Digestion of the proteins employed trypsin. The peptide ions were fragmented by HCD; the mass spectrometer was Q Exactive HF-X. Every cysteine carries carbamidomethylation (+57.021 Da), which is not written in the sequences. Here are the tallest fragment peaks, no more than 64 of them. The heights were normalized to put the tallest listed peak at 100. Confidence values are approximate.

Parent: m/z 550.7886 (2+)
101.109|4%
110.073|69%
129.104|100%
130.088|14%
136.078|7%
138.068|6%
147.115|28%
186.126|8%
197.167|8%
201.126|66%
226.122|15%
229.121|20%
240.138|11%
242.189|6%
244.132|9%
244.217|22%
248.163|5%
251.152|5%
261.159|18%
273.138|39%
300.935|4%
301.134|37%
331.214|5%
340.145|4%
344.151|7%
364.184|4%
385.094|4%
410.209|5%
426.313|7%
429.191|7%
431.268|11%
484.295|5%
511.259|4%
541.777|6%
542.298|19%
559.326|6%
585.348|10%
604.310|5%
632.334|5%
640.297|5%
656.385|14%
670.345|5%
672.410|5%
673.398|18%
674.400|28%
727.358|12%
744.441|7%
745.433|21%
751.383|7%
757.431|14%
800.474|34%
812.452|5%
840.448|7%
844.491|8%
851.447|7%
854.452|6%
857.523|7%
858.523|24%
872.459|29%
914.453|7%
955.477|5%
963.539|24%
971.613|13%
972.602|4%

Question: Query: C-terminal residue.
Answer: Lysine, symbol K.

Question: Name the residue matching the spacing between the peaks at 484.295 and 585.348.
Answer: The residue matching the gap of 101.053 is threonine (T), residue mass 101.048.

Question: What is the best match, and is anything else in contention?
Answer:
1) DLDTATSHLK [0.99]

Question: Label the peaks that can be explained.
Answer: y1-H2O+ = 129.104; imm. H = 110.073; a2+ = 201.126; y8+ = 872.459; y1+ = 147.115; b2+ = 229.121; y6+ = 656.385; y7+ = 757.431; y1-NH3+ = 130.088; y5+ = 585.348; b3+ = 344.151; y2-H2O+ = 242.189; y8-H2O+ = 854.452; y4+ = 484.295; imm. K = 101.109
Likely also present: HYGALQGLNK/2 at m/z 550.80, with y2+ = 261.159; b2+ = 301.134; y4+ = 431.268; y5+ = 559.326; b6+ = 670.345; y6+ = 672.410; b7+ = 727.358; y8+ = 800.474; b8+ = 840.448; y9+ = 963.539